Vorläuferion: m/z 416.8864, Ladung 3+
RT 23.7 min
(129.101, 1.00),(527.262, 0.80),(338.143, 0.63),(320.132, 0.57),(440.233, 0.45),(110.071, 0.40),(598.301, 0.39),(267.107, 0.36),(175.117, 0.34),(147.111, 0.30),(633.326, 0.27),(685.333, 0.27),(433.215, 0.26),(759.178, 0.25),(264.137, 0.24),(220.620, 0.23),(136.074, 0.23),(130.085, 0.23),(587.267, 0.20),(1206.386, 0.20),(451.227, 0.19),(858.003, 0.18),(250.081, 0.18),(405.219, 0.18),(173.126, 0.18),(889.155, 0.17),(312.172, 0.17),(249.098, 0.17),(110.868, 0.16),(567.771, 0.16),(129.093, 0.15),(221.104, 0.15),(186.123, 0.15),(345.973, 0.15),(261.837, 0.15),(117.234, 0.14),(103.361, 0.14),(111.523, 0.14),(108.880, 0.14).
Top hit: EHALLSASGAHR
Reliability: 99%
Mods: none; Elemental formula: C52H85N19O17; Error: +0.2 ppm; Share of listed intensity explained: 54%; Cleavages seen: 9 of 11; Organism: Blautia producta; Order not fixed by the main ion series: E1-H2, G9-A10
Annotated peaks:
* 110.071 = imm(H)
* 175.117 = y1
* 220.620 = y4^2
* 249.098 = b2-H2O
* 264.137 = y5^2
* 267.107 = b2
* 312.172 = y2
* 320.132 = b3-H2O
* 338.143 = b3
* 433.215 = b4-H2O
* 440.233 = y4
* 451.227 = b4
* 527.262 = y5
* 598.301 = y6
* 633.326 = b6-H2O
* 685.333 = y7

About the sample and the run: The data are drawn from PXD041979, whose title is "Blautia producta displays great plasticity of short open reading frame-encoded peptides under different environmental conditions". Material from Blautia producta ATCC 27340 = DSM 2950 was analysed. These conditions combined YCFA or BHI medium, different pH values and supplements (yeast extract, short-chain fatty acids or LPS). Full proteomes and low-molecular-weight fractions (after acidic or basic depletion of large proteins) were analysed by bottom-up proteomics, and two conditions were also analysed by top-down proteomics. Recorded for this sample: strain: DSM 2950; genome: CP039126; material: cells; time: exponential phase; medium: YCFA; extract: low-molecular-weight fraction, basic depletion (ACN/TEAB). The proteins had been digested by trypsin. Dissociation method: HCD.